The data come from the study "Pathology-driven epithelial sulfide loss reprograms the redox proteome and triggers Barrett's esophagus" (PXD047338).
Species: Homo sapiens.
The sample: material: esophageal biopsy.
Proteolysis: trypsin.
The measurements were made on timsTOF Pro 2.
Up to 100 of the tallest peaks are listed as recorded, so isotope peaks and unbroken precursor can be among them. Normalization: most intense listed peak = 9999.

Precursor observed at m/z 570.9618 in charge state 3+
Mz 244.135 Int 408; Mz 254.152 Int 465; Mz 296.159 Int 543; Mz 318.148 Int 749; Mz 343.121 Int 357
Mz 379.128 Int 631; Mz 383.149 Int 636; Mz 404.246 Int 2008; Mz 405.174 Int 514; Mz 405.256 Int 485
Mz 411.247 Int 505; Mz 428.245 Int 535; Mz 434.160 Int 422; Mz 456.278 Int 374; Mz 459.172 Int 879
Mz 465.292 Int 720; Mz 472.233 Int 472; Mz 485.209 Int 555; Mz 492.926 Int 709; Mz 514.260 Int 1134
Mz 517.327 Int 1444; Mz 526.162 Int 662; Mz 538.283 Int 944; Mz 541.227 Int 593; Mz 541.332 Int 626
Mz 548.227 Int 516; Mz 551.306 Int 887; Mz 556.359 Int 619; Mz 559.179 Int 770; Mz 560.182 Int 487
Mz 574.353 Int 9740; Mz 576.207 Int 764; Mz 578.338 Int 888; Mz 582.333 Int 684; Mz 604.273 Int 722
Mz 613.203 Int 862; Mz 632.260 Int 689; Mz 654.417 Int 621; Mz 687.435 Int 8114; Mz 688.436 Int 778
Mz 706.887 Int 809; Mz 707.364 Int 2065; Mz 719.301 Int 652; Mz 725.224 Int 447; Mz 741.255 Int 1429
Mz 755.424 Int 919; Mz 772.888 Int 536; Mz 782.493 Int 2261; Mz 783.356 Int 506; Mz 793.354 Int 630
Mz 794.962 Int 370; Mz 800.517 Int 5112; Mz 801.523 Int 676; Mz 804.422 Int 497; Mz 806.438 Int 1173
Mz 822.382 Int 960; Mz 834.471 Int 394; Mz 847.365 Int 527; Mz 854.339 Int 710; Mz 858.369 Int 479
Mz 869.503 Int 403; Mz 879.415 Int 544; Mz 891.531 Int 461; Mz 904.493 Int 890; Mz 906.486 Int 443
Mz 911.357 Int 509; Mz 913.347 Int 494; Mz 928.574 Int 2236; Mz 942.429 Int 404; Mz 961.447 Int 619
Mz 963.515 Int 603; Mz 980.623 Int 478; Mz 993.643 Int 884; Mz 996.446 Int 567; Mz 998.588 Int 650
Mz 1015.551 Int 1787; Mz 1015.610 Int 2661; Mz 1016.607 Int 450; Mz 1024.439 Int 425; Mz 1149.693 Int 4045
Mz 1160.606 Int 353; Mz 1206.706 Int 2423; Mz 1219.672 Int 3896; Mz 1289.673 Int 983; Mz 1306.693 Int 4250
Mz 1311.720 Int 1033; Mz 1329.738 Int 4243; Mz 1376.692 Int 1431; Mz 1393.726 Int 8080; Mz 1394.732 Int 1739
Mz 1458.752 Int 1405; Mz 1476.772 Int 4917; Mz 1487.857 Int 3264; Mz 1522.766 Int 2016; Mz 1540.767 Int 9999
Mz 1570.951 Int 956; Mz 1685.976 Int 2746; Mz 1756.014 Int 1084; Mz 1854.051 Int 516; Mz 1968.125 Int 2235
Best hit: GLM(+15.99)SSGM(+15.99)SQLIGLKEK
How sure: 0.99
Modifications: oxidation on M3 and oxidation on M7
Elemental formula: C71H127N19O25S2
Precursor error: -3.3 ppm
Explained intensity: 54%
Bond coverage: 11 of 15
Taxon: Homo sapiens
Precursor neutral mass: 1709.864 Da
Order not fixed by the main ion series: G1-L2, G6-M7, K14-K16
Matched peaks: 318.148 [b3], 379.128 [int M(+15.99)SSG], 404.246 [y3], 405.174 [b4], 428.245 [int GLKE], 456.278 [y8-NH3++], 514.260 [y14+++], 517.327 [y4], 574.353 [y5], 687.435 [y6], 688.436 [y6 13C], 719.301 [b8-CH4SO], 800.517 [y7], 801.523 [y7 13C], 911.357 [b9], 928.574 [y8], 996.446 [a10], 998.588 [y9-NH3], 1015.610 [y9], 1016.607 [y9 13C], 1024.439 [b10], 1219.672 [y11], 1289.673 [y12-NH3], 1306.693 [y12], 1376.692 [y13-NH3], 1393.726 [y13], 1394.732 [y13 13C], 1476.772 [y14-CH4SO], 1522.766 [y14-H2O], 1540.767 [y14]